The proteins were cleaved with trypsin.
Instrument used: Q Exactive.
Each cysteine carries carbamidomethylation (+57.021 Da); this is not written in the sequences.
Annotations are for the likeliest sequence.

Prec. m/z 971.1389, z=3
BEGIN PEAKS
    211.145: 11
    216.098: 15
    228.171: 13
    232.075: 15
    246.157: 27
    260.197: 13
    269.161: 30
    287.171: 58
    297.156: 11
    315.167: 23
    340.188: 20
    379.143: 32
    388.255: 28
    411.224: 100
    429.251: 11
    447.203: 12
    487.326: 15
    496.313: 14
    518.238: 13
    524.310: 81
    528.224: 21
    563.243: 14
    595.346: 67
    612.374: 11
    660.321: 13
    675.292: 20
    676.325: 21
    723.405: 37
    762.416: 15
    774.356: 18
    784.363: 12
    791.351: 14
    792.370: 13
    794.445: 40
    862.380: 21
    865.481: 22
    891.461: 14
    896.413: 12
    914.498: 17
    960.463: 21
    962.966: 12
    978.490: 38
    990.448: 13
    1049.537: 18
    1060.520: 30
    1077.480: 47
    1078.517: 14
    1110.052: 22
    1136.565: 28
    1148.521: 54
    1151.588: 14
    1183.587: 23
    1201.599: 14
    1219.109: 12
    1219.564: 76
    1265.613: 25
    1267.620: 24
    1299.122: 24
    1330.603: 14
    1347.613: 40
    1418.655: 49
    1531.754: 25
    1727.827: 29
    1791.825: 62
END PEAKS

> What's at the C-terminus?
That is lysine (K).

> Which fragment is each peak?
{"y_2 +LK": 260.197, "y_4 +GA": 388.255, "y_5 +V": 487.326, "y_7 +QM[Oxidation]": 762.416, "y_8 +E": 891.461, "y_9 +S": 978.490, "y_10 +A": 1049.537, "y_11 +S": 1136.565, "y_12 +E": 1265.613, "y_16": 1791.825, "y_16++": 896.413, "y_17++ +K": 960.463, "y_19++ +TV": 1060.520, "y_20++ +V": 1110.052, "y_21++ +F": 1183.587, "y_22++ +A": 1219.109, "y_23++ +C": 1299.122, "b_3 +GTG": 216.098, "b_4 +V": 315.167, "b_8": 792.370, "y_9-CH4SO": 914.498, "y_12-CH4SO": 1201.599, "y_16-CH4SO": 1727.827, "y_21-CH4SO++": 1151.588, "b_4-H2O": 297.156, "b_6-H2O": 528.224, "b_7-H2O": 675.292, "b_8-H2O": 774.356, "a_4": 287.171, "CAF internal": 379.143}

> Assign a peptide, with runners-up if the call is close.
#1 GTGVCAFVTVKPDWQESASEQM[Oxidation]VGALK: 0.99

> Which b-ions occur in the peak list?
b3, b4 and b8.

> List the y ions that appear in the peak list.
y2, y4, y5, y7, y8, y9, y10, y11, y12, y16, y17, y19, y20, y21, y22 and y23.

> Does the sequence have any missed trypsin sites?
None were missed.